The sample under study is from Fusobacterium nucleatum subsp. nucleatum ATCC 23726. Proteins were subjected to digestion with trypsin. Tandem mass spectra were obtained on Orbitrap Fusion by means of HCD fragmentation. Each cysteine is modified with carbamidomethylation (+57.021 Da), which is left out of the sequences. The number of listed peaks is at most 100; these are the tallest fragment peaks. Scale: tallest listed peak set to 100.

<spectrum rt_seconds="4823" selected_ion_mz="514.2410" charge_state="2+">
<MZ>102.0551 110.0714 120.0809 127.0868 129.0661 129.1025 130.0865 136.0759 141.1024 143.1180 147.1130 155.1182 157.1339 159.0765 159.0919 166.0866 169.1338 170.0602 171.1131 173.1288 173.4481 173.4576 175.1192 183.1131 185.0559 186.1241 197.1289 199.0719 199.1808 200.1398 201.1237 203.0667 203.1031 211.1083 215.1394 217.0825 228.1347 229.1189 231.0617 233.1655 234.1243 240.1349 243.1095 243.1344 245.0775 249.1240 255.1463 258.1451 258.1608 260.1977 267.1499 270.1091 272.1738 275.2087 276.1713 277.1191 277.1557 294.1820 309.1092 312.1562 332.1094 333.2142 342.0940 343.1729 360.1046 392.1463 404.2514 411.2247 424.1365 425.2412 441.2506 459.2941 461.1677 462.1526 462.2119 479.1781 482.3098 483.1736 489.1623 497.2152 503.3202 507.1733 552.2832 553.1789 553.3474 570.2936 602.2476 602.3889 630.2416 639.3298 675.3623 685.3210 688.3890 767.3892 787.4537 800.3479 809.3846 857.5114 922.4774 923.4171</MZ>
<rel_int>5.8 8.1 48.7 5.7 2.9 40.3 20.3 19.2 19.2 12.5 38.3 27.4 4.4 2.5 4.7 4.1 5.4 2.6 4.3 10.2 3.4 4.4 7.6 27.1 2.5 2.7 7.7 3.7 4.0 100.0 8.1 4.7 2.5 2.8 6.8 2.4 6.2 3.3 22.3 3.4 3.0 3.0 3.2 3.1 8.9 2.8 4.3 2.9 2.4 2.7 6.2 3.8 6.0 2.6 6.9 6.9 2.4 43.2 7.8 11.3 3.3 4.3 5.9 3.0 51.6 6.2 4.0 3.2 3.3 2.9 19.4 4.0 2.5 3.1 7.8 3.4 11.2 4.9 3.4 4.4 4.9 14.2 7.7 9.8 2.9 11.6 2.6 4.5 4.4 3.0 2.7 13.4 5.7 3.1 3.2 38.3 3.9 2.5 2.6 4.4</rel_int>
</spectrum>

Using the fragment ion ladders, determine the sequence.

The neutral mass calculated from the precursor m/z 514.2410 and charge 2+ is 1026.467 Da.

With water plus a proton (19.018) as the starting point, the y ladder from the C-terminus reads:
y1 147.1130: +128.0952 = K
y2 294.1820: +147.0690 = F
y3 441.2506: +147.0686 = F
y4 570.2936: +129.0430 = E
y5 685.3210: +115.0274 = D
y6 800.3479: +115.0269 = D
The whole peptide (MH+) lies 227.13 above the last y ion, matching a mass that would fit A + R, or L/I + N, or Q + V

Reading, N- to C-terminus: {227.13}DDEFFK (unresolved stretches are given as masses).

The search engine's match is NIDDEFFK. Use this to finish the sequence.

NI weighs 227.127, for the gap of 227.13.
The whole peptide comes to 1026.466 Da, against 1026.467 measured.

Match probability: 99%
Annotated peaks: 147.1130 (y1 +K), 294.1820 (y2 +F), 441.2506 (y3 +F), 570.2936 (y4 +E), 685.3210 (y5 +D), 800.3479 (y6 +D), 228.1347 (b2 +NI), 129.1025 (y1-H2O), 130.0865 (y1-NH3), 276.1713 (y2-H2O), 277.1557 (y2-NH3), 552.2832 (y4-H2O), 211.1083 (b2-NH3), 200.1398 (a2), 342.0940 (int DDE-H2O), 360.1046 (int DDE), 392.1463 (int DEF), 507.1733 (int DDEF), 102.0551 (imm. E), 120.0809 (imm. F)